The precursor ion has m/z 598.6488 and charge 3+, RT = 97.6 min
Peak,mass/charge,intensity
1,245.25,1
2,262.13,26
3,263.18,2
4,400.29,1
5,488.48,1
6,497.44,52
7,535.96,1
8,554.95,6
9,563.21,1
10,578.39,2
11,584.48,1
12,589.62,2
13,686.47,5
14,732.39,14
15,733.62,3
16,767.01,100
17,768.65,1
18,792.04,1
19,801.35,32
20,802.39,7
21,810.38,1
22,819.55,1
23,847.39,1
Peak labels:
- y2 +SR, 262.13
- y8++, 497.44
- y9++ +D, 554.95
- b4, 686.47
- b5 +D, 801.35
- b11++, 767.01
- b5 M+1, 802.39
Suggested sequence: [TMT6plex]-NQVDDIRSFLDSR (firm)
Chemical formula: C73[13C]4H125N22[15N]O26
Monoisotopic mass: 1792.9271 Da
Error: -1.4 ppm
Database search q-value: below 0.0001
From protein: Auxilin (Dnajc6, Q80TZ3)
Residues: 114-126
Order not shown by the fragments: N1-D4, I6-D11, S12-R13

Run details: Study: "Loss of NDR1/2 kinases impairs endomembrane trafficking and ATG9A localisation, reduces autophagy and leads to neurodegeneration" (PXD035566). Sampled organism(s): Mus musculus. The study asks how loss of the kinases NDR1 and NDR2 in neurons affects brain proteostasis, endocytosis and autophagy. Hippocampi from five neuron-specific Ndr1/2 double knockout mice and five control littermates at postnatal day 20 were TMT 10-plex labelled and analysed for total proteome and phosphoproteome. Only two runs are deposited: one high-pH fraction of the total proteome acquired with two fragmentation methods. Hippocampus lysis, trypsin digestion, TMT 10-plex labelling, pooling, C18 cleanup, sequential TiO2/Fe-NTA phosphoenrichment (flow-through for total proteome), high-pH reversed-phase fractionation; DDA on Orbitrap Eclipse with HCD MS2 or SPS MS3. Proteolytic enzyme: trypsin. Instrument and fragmentation method: Orbitrap Eclipse, CID. The fragment scans are low resolution (about ±0.5 m/z).